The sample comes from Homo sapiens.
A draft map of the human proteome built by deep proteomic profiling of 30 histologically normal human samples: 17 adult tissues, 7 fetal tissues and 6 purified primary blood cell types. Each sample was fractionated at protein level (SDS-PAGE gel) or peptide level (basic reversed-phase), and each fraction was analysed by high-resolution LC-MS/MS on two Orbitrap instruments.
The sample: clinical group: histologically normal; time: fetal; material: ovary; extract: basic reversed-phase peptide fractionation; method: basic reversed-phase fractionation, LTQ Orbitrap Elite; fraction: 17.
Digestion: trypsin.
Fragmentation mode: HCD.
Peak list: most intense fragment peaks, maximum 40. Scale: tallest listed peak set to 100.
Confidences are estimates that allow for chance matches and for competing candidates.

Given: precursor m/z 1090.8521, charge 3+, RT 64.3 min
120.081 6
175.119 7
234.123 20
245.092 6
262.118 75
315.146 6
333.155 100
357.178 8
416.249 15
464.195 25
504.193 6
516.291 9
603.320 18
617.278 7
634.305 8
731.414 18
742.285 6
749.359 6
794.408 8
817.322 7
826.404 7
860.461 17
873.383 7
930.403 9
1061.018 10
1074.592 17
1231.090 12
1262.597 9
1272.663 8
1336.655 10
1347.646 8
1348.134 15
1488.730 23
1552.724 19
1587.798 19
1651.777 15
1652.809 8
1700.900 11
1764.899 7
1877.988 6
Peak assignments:
175.12: y1
516.29: y4
603.32: y5
731.41: y6
860.46: y7
1074.59: y9
1336.66: y11
1552.72: y13
1651.78: y14
826.40: y14²⁺
1764.90: y15
1877.99: y16
1061.02: y19²⁺
1262.60: y23²⁺
1347.65: y25²⁺
262.12: b2
333.16: b3
464.20: b4
634.31: b6
1272.66: y11-CH4SO
1488.73: y13-CH4SO
1587.80: y14-CH4SO
794.41: y14-CH4SO²⁺
245.09: b2-NH3
315.15: b3-H2O
617.28: b6-NH3
234.12: a2
357.18: int. GGEI
120.08: Imm-F
Sequence: NFAMIGLGC(cam)GEGGEIIVTDM(ox)DTIEKSNLNR [almost certain]
Modified residues: carbamidomethylation on C9 and oxidation on M20; Formula: C136H224N38O49S3; Theoretical neutral mass: 3269.5366 Da; Precursor mass error: -0.7 ppm; Matched intensity: 83%; Backbone bonds with an ion: 18 of 29; Precursor neutral mass: 3269.534 Da; Order not shown by the fragments: N1-F2, G8-E11, G12-E14, T18-D19, M20-D21, T22-I23, N27-N29